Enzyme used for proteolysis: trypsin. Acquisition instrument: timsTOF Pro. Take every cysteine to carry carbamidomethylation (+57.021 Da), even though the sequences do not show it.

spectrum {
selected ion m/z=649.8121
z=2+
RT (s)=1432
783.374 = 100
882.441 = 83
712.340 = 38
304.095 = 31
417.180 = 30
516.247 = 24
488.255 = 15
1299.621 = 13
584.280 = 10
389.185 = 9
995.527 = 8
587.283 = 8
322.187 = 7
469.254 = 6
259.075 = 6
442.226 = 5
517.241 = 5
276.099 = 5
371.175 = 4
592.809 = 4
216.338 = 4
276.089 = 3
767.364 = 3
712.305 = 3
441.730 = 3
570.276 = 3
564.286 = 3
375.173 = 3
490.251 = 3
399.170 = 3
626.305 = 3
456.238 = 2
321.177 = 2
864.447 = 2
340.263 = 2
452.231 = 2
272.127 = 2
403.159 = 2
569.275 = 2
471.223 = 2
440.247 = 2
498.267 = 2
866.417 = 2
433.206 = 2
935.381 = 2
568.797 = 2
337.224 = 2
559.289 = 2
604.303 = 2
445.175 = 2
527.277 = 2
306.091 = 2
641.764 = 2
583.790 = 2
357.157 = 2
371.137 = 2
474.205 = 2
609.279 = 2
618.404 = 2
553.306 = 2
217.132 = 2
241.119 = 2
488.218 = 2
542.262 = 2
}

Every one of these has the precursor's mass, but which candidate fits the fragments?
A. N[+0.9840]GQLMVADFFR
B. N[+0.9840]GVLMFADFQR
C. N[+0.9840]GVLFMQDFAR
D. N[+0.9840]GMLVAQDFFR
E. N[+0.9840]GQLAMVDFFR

Option D. Matched fragment ions of the b and y series: 3 for A, 3 for B, 2 for C, 13 for D and 3 for E.

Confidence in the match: very high, 98%
Assigned peaks: y6 at 783.374, y7 at 882.441, y5 at 712.340, b3 at 304.095, b4 at 417.180, b5 at 516.247, a5 at 488.255, y4 at 584.280, a4 at 389.185, y8 at 995.527, b6 at 587.283, y2 at 322.187, y3 at 469.254, a3 at 276.099, y7++ at 441.730, b4-H2O at 399.170, y3-NH3 at 452.231, b6-H2O at 569.275, y8++ at 498.267, y7-NH3++ at 433.206, a6 at 559.289, y10-NH3++ at 583.790